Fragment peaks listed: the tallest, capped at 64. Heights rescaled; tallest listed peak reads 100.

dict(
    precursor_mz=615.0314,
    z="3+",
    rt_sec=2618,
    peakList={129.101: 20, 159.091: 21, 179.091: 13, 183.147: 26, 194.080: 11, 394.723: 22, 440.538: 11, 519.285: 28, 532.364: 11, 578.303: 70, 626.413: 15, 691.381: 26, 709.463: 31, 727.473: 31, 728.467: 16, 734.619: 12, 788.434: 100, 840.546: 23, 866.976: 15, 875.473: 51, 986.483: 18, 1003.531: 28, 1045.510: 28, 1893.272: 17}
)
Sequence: KIISLATIQSPLGAQFR [probable]
Formula: C84H143N23O23
Theoretical neutral mass: 1842.0727 Da
Intensity explained: 62%
Bonds covered: 7 of 16
Precursor neutral mass: 1842.072 Da
Residues the ladder does not order: K1-A6, G13-R17
Annotation:
- 394.723: y7++
- 578.303: y5+
- 626.413: b6+
- 691.381: y6+
- 709.463: b7-H2O+
- 727.473: b7+
- 788.434: y7+
- 840.546: b8+
- 875.473: y8+
- 1003.531: y9+

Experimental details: Digestion was done with trypsin. The spectra come from Orbitrap Exploris 480, and fragmentation was by HCD.